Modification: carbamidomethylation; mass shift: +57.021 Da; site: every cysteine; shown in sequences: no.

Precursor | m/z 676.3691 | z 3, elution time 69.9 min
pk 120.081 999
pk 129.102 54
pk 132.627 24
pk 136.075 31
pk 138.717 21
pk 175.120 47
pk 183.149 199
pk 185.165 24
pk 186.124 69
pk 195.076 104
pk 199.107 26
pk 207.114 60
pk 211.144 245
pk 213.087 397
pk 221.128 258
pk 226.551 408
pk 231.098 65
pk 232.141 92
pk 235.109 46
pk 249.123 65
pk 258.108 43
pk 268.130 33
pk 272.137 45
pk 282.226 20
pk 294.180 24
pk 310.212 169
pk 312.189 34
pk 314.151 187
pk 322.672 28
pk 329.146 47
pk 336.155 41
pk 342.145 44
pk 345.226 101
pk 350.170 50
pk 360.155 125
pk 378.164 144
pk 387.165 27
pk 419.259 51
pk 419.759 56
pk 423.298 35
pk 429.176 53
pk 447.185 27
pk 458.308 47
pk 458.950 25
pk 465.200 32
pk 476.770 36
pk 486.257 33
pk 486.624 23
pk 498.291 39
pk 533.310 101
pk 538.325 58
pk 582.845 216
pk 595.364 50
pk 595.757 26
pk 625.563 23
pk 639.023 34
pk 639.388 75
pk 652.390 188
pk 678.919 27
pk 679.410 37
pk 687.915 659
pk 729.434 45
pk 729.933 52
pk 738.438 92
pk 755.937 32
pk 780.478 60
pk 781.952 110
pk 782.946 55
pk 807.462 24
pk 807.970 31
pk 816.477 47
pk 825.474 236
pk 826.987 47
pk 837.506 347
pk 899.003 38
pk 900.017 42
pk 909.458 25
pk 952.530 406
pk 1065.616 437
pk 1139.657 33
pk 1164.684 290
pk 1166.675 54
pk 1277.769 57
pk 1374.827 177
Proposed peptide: [+42.0106]-STFSSTPIVIDGKGHLLGR
Estimated confidence: high, 99%
Not ruled out: none
Mods: acetylation on the N-terminus; Chemical formula: C90H147N25O28; Share of listed intensity explained: 79%; Protein: 60S ribosomal protein L13a (FOMPIDRAFT_1022092, S8G0M7); Protein positions: 2-20; Observed mass: 2026.085 Da
Ion assignments: imm(F) at 120.081 | y13^2+ at 687.915 | y10 at 1065.616 | y9 at 952.530 | b2-18 at 213.087 | y8 at 837.506 | y11 at 1164.684 | int. TF-28 at 221.128 | int. PI at 211.144 | y16^2+ at 825.474 | y11^2+ at 582.845 | int. PI-28 at 183.149 | y6 at 652.390 | y13 at 1374.827 | int. PIV at 310.212 | b3 at 378.164 | b3-18 at 360.155 | y15^2+ at 781.952 | y10^2+ at 533.310 | y3 at 345.226 | y2 at 232.141 | y14^2+ at 738.438 | y12^2+ at 639.388 | int. GK at 186.124 | int. TF at 249.123 | b2 at 231.098 | y7 at 780.478 | int. FS-28 at 207.114 | int. PIVID at 538.325 | y12 at 1277.769 | y14-17^2+ at 729.933 | y8^2+ at 419.259 | a3 at 350.170 | y5 at 595.364 | y4 at 458.308 | y1 at 175.120 | int. FS at 235.109 | y14-18^2+ at 729.434 | int. TFS at 336.155 | y17^2+ at 899.003 | y13-17^2+ at 679.410 | y9^2+ at 476.770 | int. PIVI at 423.298 | int. TPI at 312.189 | b4 at 465.200 | b4-18 at 447.185 | int. TP at 199.107 | int. TPI-18 at 294.180

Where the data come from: Sample source (organism): Fomitopsis pinicola. Digested with trypsin. Instrument = Orbitrap Exploris 480.